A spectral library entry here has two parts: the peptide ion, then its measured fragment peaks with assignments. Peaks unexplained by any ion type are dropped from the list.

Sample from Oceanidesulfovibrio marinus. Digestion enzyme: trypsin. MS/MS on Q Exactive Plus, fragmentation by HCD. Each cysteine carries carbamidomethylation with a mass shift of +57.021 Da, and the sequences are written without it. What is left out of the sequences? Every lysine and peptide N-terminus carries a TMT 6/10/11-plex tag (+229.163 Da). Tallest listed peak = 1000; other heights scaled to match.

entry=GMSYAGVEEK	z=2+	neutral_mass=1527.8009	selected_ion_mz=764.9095
M/Z & rel_int & Annotation \\
104.05 & 95 & immonium M \\
136.08 & 228 & immonium Y \\
230.17 & 1000 & cleaved tag \\
287.19 & 169 & b1 \\
376.28 & 487 & y1 \\
390.24 & 141 & a2 \\
418.23 & 244 & b2 \\
505.27 & 196 & b3 \\
505.32 & 263 & y2 \\
634.36 & 195 & y3 \\
640.33 & 91 & a4 \\
650.32 & 48 & b4-H2O \\
668.33 & 228 & b4 \\
739.36 & 252 & b5 \\
755.90 & 165 & precursor-H2O++ \\
790.45 & 323 & y5 \\
796.39 & 121 & b6 \\
861.49 & 194 & y6 \\
895.45 & 154 & b7 \\
1024.49 & 174 & b8 \\
1111.58 & 137 & y8 \\
1153.55 & 109 & b9 \\
1242.63 & 49 & y9 \\
Match probability: 99%

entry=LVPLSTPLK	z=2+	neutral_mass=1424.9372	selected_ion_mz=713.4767
M/Z & rel_int & Annotation \\
183.15 & 32 & internal PL-CO \\
201.12 & 164 & internal LS \\
211.14 & 32 & internal PL \\
230.17 & 368 & cleaved tag \\
315.26 & 138 & a1 \\
343.25 & 650 & b1 \\
376.27 & 362 & y1 \\
414.33 & 165 & a2 \\
442.32 & 1000 & b2 \\
492.82 & 28 & y7++ \\
586.41 & 357 & y3 \\
652.46 & 44 & b4 \\
687.46 & 82 & y4 \\
704.47 & 32 & precursor-H2O++ \\
739.49 & 45 & b5 \\
774.49 & 103 & y5 \\
840.54 & 58 & b6 \\
887.58 & 26 & y6 \\
984.63 & 727 & y7 \\
1083.70 & 90 & y8 \\
Match probability: 99%